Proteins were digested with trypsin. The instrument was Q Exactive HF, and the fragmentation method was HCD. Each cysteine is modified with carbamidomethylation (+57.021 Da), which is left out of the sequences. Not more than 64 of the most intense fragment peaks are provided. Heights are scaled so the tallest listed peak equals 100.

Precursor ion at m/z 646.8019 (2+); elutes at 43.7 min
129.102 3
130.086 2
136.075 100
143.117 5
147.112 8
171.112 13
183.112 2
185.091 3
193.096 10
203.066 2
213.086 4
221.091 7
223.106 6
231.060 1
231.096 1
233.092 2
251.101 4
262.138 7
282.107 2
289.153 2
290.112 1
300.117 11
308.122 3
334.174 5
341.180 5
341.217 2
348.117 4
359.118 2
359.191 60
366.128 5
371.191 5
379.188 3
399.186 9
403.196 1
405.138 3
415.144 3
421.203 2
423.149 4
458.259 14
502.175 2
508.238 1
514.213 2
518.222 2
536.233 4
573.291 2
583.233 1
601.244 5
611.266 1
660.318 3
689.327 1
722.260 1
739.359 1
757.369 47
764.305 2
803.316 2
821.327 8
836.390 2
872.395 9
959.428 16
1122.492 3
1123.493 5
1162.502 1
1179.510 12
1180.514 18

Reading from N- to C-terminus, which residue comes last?
The residue is lysine (K).

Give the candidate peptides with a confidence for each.
#1 IGYSDPSDVPDK, probability 99%

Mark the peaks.
136.075	Imm-Y
359.191	y3
757.369	y7
959.428	y9
458.259	y4
171.112	b2
1179.510	y11
300.117	int(SDP)
193.096	int(GY-CO)
399.186	int(PSDV)
872.395	y8
147.112	y1
221.091	int(GY)
262.138	y2
223.106	int(YS-CO)
334.174	b3
341.180	y3-H2O
143.117	a2
366.128	int(YSD)
423.149	int(GYSD)
251.101	int(YS)
348.117	int(YSD-H2O)
536.233	b5
213.086	int(DP)
379.188	y7(2+)
129.102	y1-H2O
308.122	int(GYS)
660.318	y6
1122.492	y10
415.144	int(DPSD)
185.091	int(PS)
130.086	y1-NH3
518.222	b5-H2O
282.107	int(SDP-H2O)
573.291	y5
421.203	b4
203.066	int(SD)
233.092	int(YS-H2O)
290.112	int(GYS-H2O)
403.196	b4-H2O
508.238	a5
739.359	y7-H2O
611.266	int(PSDVPD)
Likely also present: DDQVFSM[+15.9949]NPPK/2 at m/z 647.29, with b2 231.060, y3 341.217, b3 359.118, y6 689.327, y7 836.390